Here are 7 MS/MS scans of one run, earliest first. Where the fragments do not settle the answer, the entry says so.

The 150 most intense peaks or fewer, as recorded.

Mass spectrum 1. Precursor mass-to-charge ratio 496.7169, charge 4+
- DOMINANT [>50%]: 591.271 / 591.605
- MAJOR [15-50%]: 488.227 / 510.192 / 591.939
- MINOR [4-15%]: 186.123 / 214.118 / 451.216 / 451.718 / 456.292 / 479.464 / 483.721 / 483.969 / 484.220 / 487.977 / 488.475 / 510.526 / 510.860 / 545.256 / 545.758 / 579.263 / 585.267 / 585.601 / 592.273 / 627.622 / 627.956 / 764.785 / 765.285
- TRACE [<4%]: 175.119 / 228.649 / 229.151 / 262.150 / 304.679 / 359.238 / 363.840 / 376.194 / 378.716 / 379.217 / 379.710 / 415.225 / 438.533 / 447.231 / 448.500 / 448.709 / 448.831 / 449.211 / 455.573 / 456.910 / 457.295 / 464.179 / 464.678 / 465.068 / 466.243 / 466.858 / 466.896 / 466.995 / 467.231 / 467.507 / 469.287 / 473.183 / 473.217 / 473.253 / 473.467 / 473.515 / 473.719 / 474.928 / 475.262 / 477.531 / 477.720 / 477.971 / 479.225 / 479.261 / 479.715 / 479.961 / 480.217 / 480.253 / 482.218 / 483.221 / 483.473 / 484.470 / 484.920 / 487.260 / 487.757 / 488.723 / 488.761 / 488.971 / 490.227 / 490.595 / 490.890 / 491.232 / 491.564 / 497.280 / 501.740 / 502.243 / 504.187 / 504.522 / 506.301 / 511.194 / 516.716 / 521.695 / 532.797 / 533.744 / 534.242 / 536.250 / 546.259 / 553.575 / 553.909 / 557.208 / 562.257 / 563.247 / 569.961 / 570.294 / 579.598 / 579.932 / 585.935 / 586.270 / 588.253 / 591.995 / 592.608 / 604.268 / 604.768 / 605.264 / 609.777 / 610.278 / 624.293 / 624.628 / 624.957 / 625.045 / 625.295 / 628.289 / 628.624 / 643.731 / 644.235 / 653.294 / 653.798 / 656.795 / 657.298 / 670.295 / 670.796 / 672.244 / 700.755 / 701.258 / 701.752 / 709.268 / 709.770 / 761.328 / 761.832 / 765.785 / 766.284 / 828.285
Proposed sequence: no reliable match
Measured neutral mass: 1982.838 Da

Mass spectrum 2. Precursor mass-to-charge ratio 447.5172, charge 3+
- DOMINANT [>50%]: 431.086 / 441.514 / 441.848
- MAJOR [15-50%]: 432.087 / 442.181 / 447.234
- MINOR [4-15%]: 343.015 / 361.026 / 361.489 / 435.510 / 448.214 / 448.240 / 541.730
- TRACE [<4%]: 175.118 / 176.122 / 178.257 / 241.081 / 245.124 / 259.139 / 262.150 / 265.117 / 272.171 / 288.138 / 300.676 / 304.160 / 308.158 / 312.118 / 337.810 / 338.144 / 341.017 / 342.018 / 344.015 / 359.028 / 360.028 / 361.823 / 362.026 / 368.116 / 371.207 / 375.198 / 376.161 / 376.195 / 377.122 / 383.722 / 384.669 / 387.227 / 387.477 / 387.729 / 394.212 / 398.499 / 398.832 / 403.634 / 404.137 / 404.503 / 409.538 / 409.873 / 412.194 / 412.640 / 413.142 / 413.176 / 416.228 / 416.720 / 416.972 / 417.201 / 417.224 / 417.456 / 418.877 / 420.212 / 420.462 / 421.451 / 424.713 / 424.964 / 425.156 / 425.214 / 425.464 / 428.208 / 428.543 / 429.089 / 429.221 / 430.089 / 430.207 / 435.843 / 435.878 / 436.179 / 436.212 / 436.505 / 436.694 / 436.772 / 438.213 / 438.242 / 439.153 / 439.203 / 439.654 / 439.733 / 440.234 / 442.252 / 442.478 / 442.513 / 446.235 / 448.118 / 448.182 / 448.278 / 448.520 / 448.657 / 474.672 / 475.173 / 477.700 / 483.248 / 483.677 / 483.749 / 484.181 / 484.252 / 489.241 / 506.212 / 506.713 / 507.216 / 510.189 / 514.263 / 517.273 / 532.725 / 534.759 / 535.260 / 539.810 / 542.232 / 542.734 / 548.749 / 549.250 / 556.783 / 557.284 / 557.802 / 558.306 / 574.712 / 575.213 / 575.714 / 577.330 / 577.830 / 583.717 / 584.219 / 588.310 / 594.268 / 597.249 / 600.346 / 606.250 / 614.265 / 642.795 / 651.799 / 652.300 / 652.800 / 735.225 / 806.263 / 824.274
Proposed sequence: EEAGGEAAAAAAER with a calcium ion in place of two protons (+37.947 Da) (unlocalised), 40%
Measured neutral mass: 1339.530 Da
What each peak is: y1 at 175.118, y1 isotope at 176.122, b2-H2O at 241.081, y5++ at 259.139, y2 at 304.160, b3-H2O at 312.118, y11+++ at 337.810, y11+++ isotope at 338.144, y12+++ at 361.489, y12+++ isotope at 361.823, y3 at 375.198, y13+++ at 404.503, p-H2O+++ at 441.514, p-H2O+++ isotope at 441.848, p-H2O+++ 2nd isotope at 442.181, p-H2O+++ 3rd isotope at 442.513, y10++ at 477.700, y11++ at 506.212, y11++ isotope at 506.713, y11++ 2nd isotope at 507.216, y5 at 517.273, y12-H2O++ at 532.725, y12++ at 541.730, y12++ isotope at 542.232, y12++ 2nd isotope at 542.734, y6 at 588.310, y13-H2O++ at 597.249, y13++ at 606.250, b8-H2O at 735.225, b9-H2O at 806.263, b9 at 824.274

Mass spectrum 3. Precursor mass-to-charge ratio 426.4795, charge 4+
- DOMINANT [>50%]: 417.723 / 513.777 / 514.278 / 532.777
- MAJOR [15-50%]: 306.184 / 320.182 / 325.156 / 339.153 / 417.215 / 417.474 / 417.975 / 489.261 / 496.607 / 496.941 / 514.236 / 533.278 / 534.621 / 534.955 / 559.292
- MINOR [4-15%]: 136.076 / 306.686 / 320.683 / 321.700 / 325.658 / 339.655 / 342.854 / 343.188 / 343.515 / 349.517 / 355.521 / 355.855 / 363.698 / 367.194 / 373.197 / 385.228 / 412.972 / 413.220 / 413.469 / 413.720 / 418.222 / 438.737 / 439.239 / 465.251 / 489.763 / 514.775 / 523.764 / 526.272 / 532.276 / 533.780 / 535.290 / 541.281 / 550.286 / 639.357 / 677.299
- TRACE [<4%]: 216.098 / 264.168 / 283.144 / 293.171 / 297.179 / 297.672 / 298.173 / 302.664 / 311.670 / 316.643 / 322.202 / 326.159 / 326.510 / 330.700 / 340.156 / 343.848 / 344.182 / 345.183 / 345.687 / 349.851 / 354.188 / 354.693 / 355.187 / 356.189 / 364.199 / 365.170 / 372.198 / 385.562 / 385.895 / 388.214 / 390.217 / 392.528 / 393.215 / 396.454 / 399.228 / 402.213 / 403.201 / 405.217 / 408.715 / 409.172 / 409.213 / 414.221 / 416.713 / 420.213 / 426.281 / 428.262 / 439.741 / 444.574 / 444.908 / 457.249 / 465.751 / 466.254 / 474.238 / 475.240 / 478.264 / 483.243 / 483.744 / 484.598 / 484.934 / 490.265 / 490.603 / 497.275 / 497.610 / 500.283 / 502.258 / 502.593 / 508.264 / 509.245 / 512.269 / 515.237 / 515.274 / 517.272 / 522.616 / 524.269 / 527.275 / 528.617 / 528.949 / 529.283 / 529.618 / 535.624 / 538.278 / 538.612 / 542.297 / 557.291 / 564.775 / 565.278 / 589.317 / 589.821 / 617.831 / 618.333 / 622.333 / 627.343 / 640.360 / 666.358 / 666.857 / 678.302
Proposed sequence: TNRPGISTTDR(+28.03)GFPR, 85%
Intensity explained: 33%
Measured neutral mass: 1701.889 Da
What each peak is: b2 at 216.098, b6-NH3++ at 311.670, b6++ at 320.182, b6++ isotope at 320.683, y8+++ at 326.510, y5++ at 330.700, b3-H2O at 354.188, b7-H2O++ at 354.693, b7-NH3++ at 355.187, y9+++ at 355.521, y9+++ isotope at 355.855, y9+++ 2nd isotope at 356.189, b7++ at 363.698, b7++ isotope at 364.199, b3 at 372.198, y6++ at 388.214, y10+++ at 393.215, y3-NH3 at 402.213, b8-H2O++ at 405.217, y7++ at 438.737, y7++ isotope at 439.239, y7++ 2nd isotope at 439.741, y12+++ at 444.574, y12+++ isotope at 444.908, y8++ at 489.261, y8++ isotope at 489.763, y8++ 2nd isotope at 490.265, y13+++ at 496.607, y13+++ isotope at 496.941, y13+++ 2nd isotope at 497.275, y13+++ 3rd isotope at 497.610, internal TTDR(+28.03) at 502.258, b5-H2O at 508.264, b5-NH3 at 509.245, b5 at 526.272, b5 isotope at 527.275, y9++ at 532.777, y9++ isotope at 533.278, y9++ 2nd isotope at 533.780, y14+++ at 534.621, y14+++ isotope at 534.955, y14+++ 2nd isotope at 535.290, y14+++ 3rd isotope at 535.624, internal PGISTT at 557.291, y10++ at 589.317, y10++ isotope at 589.821, y11++ at 617.831, y11++ isotope at 618.333, b6-NH3 at 622.333, b6 at 639.357, b6 isotope at 640.360, y12++ at 666.358, y12++ isotope at 666.857

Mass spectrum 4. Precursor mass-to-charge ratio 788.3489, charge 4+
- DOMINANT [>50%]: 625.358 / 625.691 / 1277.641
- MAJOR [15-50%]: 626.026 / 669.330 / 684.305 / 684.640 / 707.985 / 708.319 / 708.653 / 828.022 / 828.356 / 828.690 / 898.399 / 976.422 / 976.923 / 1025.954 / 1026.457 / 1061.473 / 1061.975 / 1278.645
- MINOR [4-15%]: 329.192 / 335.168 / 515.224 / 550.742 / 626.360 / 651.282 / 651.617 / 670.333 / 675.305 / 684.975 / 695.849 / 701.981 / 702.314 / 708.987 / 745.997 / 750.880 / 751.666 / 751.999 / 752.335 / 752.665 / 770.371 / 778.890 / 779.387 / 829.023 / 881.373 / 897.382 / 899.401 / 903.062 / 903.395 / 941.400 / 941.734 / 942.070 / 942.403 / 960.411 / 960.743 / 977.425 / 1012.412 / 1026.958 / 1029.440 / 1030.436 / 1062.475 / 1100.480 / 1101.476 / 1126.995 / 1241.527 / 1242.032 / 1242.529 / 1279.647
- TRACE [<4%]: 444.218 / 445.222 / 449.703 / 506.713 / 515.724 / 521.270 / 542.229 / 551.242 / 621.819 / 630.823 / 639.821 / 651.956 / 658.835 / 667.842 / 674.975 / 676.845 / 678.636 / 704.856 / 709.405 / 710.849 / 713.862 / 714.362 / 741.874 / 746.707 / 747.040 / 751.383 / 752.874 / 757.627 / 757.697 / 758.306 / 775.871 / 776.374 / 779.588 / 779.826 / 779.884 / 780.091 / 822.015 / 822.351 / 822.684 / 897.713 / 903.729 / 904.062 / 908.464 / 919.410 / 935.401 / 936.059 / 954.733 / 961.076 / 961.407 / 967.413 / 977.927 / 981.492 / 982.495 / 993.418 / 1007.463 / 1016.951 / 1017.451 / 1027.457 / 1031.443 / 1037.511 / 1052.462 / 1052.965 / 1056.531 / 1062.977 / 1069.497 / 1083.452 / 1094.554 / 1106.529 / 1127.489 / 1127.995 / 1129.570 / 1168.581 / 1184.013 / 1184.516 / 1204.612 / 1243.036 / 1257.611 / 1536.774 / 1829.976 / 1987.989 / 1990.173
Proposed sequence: SGRGGSGVQSSR(+28.03)FEEDDGDVAMNDPQDGPR, 25%; else SGR(+28.03)GGSGVQSSRFEEDDGDVAMNDPQDGPR, 10%
Positional isomers that this scan does not fully resolve.
Measured neutral mass: 3149.366 Da
What each peak is (first sequence): y3 at 329.192, y6++ at 335.168, y4 at 444.218, y4 isotope at 445.222, y8++ at 449.703, y9-NH3++ at 506.713, y9++ at 515.224, y9++ isotope at 515.724, b7-NH3 at 542.229, y10++ at 550.742, y10++ isotope at 551.242, b19+++ at 651.282, b19+++ isotope at 651.617, b19+++ 2nd isotope at 651.956, y6 at 669.330, y6 isotope at 670.333, b20+++ at 684.305, b20+++ isotope at 684.640, b20+++ 2nd isotope at 684.975, b21+++ at 707.985, b21+++ isotope at 708.319, b21+++ 2nd isotope at 708.653, b21+++ 3rd isotope at 708.987, b14++ at 710.849, b22+++ at 751.666, b22+++ isotope at 751.999, y28++++ at 752.335, b24+++ at 828.022, b24+++ isotope at 828.356, b24+++ 2nd isotope at 828.690, b24+++ 3rd isotope at 829.023, y8-NH3 at 881.373, y8 at 898.399, y8 isotope at 899.401, b26+++ at 903.062, b26+++ isotope at 903.395, b26+++ 2nd isotope at 903.729, b26+++ 3rd isotope at 904.062, b27+++ at 941.400, b27+++ isotope at 941.734, b27+++ 2nd isotope at 942.070, b27+++ 3rd isotope at 942.403, b28+++ at 960.411, b28+++ isotope at 960.743, b28+++ 2nd isotope at 961.076, b28+++ 3rd isotope at 961.407, b19-H2O++ at 967.413, b19++ at 976.422, b19++ isotope at 976.923, b19++ 2nd isotope at 977.425, b19++ 3rd isotope at 977.927, y9-NH3 at 1012.412, b20-H2O++ at 1016.951, b20-H2O++ isotope at 1017.451, b20++ at 1025.954, b20++ isotope at 1026.457, b20++ 2nd isotope at 1026.958, b20++ 3rd isotope at 1027.457, y9 at 1029.440, y9 isotope at 1030.436, y9 2nd isotope at 1031.443, b21-H2O++ at 1052.462, b21-NH3++ at 1052.965, b21++ at 1061.473, b21++ isotope at 1061.975, b21++ 2nd isotope at 1062.475, b21++ 3rd isotope at 1062.977, y10-NH3 at 1083.452, y10 at 1100.480, y10 isotope at 1101.476, b22++ at 1126.995, b22++ isotope at 1127.489, b22++ 2nd isotope at 1127.995, b23++ at 1184.013, b23++ isotope at 1184.516, b24++ at 1241.527, b24++ isotope at 1242.032, b24++ 2nd isotope at 1242.529, b24++ 3rd isotope at 1243.036

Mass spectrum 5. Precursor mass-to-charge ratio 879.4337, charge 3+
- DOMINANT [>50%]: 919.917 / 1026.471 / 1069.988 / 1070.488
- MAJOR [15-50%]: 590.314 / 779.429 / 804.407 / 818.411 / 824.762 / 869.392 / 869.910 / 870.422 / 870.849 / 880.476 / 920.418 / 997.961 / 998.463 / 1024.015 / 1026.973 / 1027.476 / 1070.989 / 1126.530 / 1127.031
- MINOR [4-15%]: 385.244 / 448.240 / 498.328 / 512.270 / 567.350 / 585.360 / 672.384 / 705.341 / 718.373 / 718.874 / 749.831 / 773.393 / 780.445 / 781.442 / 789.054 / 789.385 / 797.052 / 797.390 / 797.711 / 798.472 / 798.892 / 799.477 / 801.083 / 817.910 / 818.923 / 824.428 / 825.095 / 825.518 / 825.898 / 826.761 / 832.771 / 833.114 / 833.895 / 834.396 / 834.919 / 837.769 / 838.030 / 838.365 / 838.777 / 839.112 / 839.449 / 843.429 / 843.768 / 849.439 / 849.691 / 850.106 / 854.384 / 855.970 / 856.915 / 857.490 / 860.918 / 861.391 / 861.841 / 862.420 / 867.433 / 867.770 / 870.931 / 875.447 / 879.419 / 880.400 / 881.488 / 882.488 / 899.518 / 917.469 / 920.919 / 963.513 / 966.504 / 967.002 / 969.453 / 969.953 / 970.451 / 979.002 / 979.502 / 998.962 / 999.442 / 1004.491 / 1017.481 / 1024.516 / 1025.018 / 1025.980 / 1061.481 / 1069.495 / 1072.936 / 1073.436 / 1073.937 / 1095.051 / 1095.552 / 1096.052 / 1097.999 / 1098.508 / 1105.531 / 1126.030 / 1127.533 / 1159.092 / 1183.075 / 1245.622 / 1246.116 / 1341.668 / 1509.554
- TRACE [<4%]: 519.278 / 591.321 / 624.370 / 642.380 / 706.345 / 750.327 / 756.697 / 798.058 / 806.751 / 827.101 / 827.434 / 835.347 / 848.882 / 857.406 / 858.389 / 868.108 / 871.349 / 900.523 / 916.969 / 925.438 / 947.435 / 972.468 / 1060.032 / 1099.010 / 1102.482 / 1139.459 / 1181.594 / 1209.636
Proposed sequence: LILN(+0.98)GKT(+79.97)LKGET(+79.97)TTEAVDAATAEK via the M+1 peak, 50%; else LILNGKT(+79.97)LKGET(+79.97)TTEAVDAATAEK via the M+2 peak, 25%; else LILNGKTLKGET(+79.97)T(+79.97)TEAVDAATAEK via the M+2 peak, 5%
Measured neutral mass: 2635.279 Da (M+1 peak)
What each peak is (first sequence): y4 at 448.240, y5 at 519.278, y6 at 590.314, y6 isotope at 591.321, y7 at 705.341, y7 isotope at 706.345, y8 at 804.407, b16-H3PO4++ at 867.433, y9 at 875.447, b17-H3PO4++ at 916.969, b8-NH3 at 917.469, y10 at 1004.491, y11 at 1105.531

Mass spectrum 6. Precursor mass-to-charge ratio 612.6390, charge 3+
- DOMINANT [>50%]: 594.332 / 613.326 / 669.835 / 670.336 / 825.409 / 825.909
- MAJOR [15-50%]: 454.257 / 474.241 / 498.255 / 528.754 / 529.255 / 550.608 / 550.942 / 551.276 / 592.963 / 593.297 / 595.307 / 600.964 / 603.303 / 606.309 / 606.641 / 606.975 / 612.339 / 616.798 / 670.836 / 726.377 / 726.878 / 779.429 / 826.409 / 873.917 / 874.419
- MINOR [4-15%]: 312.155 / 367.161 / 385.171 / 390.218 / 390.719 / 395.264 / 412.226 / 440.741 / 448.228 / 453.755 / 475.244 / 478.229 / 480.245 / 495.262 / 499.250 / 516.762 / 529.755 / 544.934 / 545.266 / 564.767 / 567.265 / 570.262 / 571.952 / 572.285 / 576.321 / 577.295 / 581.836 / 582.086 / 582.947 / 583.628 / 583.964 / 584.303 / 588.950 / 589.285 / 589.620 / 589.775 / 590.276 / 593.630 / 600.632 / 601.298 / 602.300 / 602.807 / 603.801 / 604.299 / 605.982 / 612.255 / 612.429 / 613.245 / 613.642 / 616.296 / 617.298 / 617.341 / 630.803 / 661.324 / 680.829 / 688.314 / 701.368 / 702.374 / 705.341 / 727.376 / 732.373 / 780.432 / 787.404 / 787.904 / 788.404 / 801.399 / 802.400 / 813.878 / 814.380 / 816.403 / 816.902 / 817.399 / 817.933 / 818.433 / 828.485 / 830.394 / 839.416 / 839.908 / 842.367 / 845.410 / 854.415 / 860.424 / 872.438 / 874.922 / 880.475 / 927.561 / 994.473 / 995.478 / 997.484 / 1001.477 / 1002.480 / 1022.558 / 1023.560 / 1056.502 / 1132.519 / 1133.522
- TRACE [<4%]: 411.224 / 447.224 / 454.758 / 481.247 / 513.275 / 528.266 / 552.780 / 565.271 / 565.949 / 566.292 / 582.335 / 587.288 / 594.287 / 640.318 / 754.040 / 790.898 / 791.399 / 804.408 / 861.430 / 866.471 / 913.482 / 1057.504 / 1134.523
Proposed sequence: SVS(-18.01)ELPIMHQDWLNGK, 60%; else SVSE(-18.01)LPIMHQDWLNGK, 25%
Positional isomers that this scan does not fully resolve.
Measured neutral mass: 1834.895 Da
What each peak is (first sequence): internal S(-18.01)EL at 312.155, b4-H2O at 367.161, b4 at 385.171, internal VS(-18.01)EL at 411.224, b5-H2O at 480.245, b5-H2O isotope at 481.247, b5 at 498.255, y8++ at 499.250, y14+++ at 550.608, y14+++ isotope at 550.942, y14+++ 2nd isotope at 551.276, b10++ at 552.780, y9++ at 564.767, y9++ isotope at 565.271, b6-H2O at 577.295, y15+++ at 583.628, y15+++ isotope at 583.964, y15+++ 2nd isotope at 584.303, b6 at 595.307, p-H2O+++ at 606.641, p-H2O+++ isotope at 606.975, y5 at 617.341, y11-NH3++ at 661.324, y11++ at 669.835, y11++ isotope at 670.336, y11++ 2nd isotope at 670.836, y12++ at 726.377, y12++ isotope at 726.878, y12++ 2nd isotope at 727.376, y6 at 732.373, y13++ at 790.898, y13++ isotope at 791.399, y14-H2O++ at 816.403, y14-H2O++ isotope at 816.902, y14-H2O++ 2nd isotope at 817.399, y14++ at 825.409, y14++ isotope at 825.909, y14++ 2nd isotope at 826.409, b15++ at 845.410, y7 at 860.424, y7 isotope at 861.430, y8 at 997.484

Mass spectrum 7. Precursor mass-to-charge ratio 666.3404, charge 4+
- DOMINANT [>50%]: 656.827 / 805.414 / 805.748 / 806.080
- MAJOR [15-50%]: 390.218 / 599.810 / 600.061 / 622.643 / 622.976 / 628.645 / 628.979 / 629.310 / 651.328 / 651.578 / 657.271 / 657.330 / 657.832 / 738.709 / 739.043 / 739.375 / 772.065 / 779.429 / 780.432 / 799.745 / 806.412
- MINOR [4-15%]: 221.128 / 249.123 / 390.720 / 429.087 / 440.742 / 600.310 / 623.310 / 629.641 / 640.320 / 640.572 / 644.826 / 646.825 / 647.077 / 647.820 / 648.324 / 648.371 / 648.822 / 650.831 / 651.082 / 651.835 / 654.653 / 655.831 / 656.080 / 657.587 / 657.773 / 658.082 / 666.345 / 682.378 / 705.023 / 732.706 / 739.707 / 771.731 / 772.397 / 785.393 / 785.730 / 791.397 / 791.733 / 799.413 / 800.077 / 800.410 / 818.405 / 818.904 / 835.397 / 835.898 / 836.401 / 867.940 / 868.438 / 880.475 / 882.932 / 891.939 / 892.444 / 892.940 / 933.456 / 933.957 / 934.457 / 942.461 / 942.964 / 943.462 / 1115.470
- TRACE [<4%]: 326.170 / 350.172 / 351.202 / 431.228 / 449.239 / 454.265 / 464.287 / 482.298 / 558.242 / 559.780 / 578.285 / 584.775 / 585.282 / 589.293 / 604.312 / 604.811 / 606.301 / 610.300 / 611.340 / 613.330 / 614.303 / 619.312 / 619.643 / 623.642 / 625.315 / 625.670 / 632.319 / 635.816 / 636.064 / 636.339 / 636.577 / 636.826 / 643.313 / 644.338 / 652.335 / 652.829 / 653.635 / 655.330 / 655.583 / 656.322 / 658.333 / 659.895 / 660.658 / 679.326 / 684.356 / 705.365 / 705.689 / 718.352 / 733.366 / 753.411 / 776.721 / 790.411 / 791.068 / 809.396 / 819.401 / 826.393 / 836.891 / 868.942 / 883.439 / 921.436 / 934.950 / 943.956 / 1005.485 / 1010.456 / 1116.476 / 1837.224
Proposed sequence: TFTVTEKPEVIDASELTPAVTTYK + a sodium ion in place of a proton (+21.982 Da) (site open), 40%
Measured neutral mass: 2661.332 Da
What each peak is: a2 at 221.128, b2 at 249.123, b3 at 350.172, y7++ at 390.218, y7++ isotope at 390.720, b4-H2O at 431.228, y8++ at 440.742, b4 at 449.239, y22++++ at 604.312, y5 at 611.340, y12-NH3++ at 632.319, p++++ at 666.345, b6 at 679.326, y6 at 682.378, y19+++ at 705.023, b13-H2O++ at 718.352, y20+++ at 738.709, y20+++ isotope at 739.043, y20+++ 2nd isotope at 739.375, y20+++ 3rd isotope at 739.707, y21+++ at 771.731, y21+++ isotope at 772.065, y21+++ 2nd isotope at 772.397, y7 at 779.429, y7 isotope at 780.432, y22+++ at 805.414, y22+++ isotope at 805.748, y22+++ 2nd isotope at 806.080, y22+++ 3rd isotope at 806.412, b15-H2O++ at 826.393, b15++ at 835.397, b15++ isotope at 835.898, b15++ 2nd isotope at 836.401, y8 at 880.475, b16-H2O++ at 882.932, b16-H2O++ isotope at 883.439, b16++ at 891.939, b16++ isotope at 892.444, b16++ 2nd isotope at 892.940, b17-H2O++ at 933.456, b17-H2O++ isotope at 933.957, b17-H2O++ 2nd isotope at 934.457, b17++ at 942.461, b17++ isotope at 942.964, b17++ 2nd isotope at 943.462, b17++ 3rd isotope at 943.956

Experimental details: Material from Mus musculus was analysed. The sample: strain: mouse embryonic stem cells; material: nuclear extract; treatment: DSSO cross-linking; extract: anti-ARID1A immunoprecipitation, high-pH reversed-phase fractionated. Proteolysis was carried out with trypsin. Recorded with CID fragmentation (instrument: Orbitrap Fusion Lumos).